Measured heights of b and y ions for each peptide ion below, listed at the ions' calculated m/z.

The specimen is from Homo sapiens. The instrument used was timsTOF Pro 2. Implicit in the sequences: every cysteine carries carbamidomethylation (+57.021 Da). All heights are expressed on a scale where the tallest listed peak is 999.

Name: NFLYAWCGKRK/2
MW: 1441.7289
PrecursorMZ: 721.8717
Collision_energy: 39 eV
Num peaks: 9
375.203 999 b3
488.330 464 y4
609.303 303 b5
648.361 518 y5
795.382 473 b6
834.440 696 y6
905.477 375 y7
1068.541 508 y8
1181.625 696 y9

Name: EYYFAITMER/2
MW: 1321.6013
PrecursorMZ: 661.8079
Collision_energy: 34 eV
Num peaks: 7
293.113 420 b2
435.202 486 y3
536.250 999 y4
649.334 333 y5
720.371 992 y6
867.439 753 y7
1030.503 932 y8

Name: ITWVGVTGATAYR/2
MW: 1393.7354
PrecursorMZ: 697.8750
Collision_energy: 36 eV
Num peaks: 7
638.326 515 y6
739.373 706 y7
814.446 818 b8
838.442 999 y8
895.463 656 y9
994.532 717 y10
1180.611 494 y11